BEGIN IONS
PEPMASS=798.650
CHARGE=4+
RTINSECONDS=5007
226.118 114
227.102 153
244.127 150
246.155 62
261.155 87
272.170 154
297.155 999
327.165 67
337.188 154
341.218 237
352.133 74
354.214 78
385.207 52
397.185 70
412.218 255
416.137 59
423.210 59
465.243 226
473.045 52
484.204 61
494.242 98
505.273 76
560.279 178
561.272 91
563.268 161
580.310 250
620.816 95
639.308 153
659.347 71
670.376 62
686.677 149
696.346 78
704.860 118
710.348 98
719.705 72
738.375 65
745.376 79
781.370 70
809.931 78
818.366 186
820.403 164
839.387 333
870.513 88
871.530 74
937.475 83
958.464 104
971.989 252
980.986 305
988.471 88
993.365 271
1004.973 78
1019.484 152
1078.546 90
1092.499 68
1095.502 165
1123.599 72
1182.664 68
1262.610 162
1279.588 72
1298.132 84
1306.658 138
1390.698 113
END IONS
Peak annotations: y4 (412.218), y6 (580.310), y8 (738.375), b2 (244.127), b6 (710.348), b7 (839.387), b13^2 (745.376), b16^2 (937.475), b17^2 (980.986), b18^3 (686.677), b24^2 (1306.658), b26^2 (1390.698), y3-18 (297.155), y11-18 (1019.484), b2-18 (226.118), b2-17 (227.102), b11-17 (1262.610), b17-18^2 (971.989), b24-17^2 (1298.132), int ASAP (327.165), int APAP (337.188), int PAPAQ (465.243), int PPPMA (494.242)
Matches:
* KDSEHLEPQSKPLQQQSPPPMASAPAPAQP (90%)
Modified residues: none
Formula: C138H219N39O46S
Share of listed intensity explained: 53%
Backbone bonds with an ion: 10 of 29
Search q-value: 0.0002
Precursor neutral mass: 3190.571 Da

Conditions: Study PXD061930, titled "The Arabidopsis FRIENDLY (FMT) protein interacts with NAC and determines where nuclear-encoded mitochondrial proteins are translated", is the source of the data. Organism: Arabidopsis thaliana. Sample details: material: seedlings; time: 8 days growth, 6 h biotin labelling; medium: liquid medium; extract: streptavidin-purified biotinylated proteins, on-bead trypsin digest. Proteolysis was carried out with trypsin. MS used: Q Exactive Plus.